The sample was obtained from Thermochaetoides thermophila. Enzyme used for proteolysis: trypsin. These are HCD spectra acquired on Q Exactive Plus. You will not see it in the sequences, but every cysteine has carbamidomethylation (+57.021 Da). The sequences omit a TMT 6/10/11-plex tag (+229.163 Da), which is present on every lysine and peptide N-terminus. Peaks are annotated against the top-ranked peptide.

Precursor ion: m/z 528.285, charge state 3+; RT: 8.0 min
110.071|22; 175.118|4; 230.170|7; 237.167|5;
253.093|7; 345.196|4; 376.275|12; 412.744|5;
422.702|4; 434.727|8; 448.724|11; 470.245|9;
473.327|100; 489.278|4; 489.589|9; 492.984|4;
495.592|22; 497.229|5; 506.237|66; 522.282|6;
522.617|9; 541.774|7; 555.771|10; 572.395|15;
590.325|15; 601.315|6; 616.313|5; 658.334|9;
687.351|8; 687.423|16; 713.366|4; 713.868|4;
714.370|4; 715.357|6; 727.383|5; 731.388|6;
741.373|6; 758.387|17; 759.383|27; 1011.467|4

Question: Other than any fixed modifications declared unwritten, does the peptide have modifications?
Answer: The answer is no.

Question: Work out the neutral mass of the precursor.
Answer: The expression (m/z − 1.00728) × 3 evaluates to 1581.833 Da.

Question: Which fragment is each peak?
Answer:
y_1 +K 376.275
y_2 +P 473.327
y_2++ 237.167
y_3 +V 572.395
y_4 +D 687.423
y_5++ +H 412.744
b_1 +D 345.196
b_3 +QQ 601.315
b_4 +G 658.334
b_5 +T 759.383
b_6++ +H 448.724
b_7 +D 1011.467
b_7++ 506.237
b_8++ +V 555.771
b_5-H2O 741.373
b_7-H2O++ 497.229
a_5 731.388
prec-H2O+++ 522.282
prec-NH3+++ 522.617
int HD 253.093
Imm-H 110.071
tag ion 230.170

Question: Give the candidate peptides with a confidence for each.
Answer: DQQGTHDVPK
Confidence: highly likely

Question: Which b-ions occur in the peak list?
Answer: b1, b3, b4, b5, b6, b7 and b8.

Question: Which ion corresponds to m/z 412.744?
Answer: m/z 412.744 is identified as y_5++, representing the last 5 residues (HDVPK), charge 2+.

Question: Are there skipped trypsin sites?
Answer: Count: 0.